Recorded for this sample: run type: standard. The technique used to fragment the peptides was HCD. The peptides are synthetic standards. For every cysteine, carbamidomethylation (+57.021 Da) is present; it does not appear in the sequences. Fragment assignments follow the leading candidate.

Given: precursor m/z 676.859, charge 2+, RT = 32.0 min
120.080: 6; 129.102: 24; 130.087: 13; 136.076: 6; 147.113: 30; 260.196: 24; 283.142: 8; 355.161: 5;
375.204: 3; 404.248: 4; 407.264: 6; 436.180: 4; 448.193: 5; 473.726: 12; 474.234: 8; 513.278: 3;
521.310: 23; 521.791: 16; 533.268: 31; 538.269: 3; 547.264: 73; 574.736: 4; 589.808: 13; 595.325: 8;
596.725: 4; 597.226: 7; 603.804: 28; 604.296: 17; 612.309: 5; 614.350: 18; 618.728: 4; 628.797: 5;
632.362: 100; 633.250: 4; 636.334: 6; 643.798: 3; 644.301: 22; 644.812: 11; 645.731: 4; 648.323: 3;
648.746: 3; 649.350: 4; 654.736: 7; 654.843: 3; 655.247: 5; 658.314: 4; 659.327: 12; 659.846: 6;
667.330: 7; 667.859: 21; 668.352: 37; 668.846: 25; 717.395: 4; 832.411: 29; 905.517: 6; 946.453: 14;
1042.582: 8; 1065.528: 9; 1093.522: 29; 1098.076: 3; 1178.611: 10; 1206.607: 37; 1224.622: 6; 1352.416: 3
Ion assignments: 147.11 (y1), 260.20 (y2), 407.26 (y3), 521.31 (y4), 636.33 (y5), 905.52 (y7), 1042.58 (y8), 521.79 (y8++), 595.33 (y9++), 448.19 (b3), 604.30 (b4), 832.41 (b6), 946.45 (b7), 473.73 (b7++), 1093.52 (b8), 547.26 (b8++), 1206.61 (b9), 603.80 (b9++), 129.10 (y1-H2O), 130.09 (y1-NH3), 513.28 (y8-NH3++), 283.14 (a2), 1065.53 (a8), 1178.61 (a9), 667.86 (p-H2O++), 668.35 (p-NH3++), 375.20 (int NFL), 120.08 (immonium F), 136.08 (immonium Y)
Proposed sequence: YFHRIDNFLK, 99%
PTMs: none; Molecular formula: C65H93N17O15; Theoretical neutral mass: 1351.7037 Da; Observed mass: 1351.703 Da